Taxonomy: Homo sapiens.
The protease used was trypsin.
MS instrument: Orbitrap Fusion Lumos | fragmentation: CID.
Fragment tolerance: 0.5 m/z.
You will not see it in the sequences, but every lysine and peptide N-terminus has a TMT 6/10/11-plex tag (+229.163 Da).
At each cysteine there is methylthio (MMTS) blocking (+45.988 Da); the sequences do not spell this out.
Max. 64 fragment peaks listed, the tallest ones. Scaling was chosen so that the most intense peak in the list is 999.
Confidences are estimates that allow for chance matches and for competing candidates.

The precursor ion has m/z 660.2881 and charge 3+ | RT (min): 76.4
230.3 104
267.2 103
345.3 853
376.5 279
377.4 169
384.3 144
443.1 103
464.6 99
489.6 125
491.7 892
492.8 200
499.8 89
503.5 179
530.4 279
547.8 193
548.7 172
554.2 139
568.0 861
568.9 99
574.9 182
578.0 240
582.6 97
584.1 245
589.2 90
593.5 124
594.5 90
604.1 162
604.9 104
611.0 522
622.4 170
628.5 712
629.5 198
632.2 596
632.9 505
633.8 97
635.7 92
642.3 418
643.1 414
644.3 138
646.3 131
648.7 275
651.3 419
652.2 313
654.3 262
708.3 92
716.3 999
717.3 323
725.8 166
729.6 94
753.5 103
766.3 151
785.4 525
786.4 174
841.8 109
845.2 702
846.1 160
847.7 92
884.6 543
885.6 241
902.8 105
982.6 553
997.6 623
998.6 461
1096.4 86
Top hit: SGFTYVLHEGECCGR
Posterior probability: 0.99
Alternative assignments: none close
Modifications: only the fixed ones; Molecular formula: C80[13C]4H128N21[15N]O25S4; Mass error: +0.8 ppm; Intensity explained: 45%; Source protein: von Willebrand factor (VWF, P04275); Protein positions: 2479-2493; Taxon: Homo sapiens; Order not shown by the fragments: S1-T4, G10-E11, C12-G14
Matched peaks: y6+ = 716.3, y7+ = 845.2, y8+ = 982.6, y8++ = 491.7, b4+ = 622.4, b5+ = 785.4, b6+ = 884.6, b7+ = 997.6, b8++ = 568.0, b9++ = 632.2, b11++ = 725.8, b14++ = 902.8, y6+ M+1 = 717.3, b5+ M+1 = 786.4, y7+ M+1 = 846.1, b6+ M+1 = 885.6, b7+ M+1 = 998.6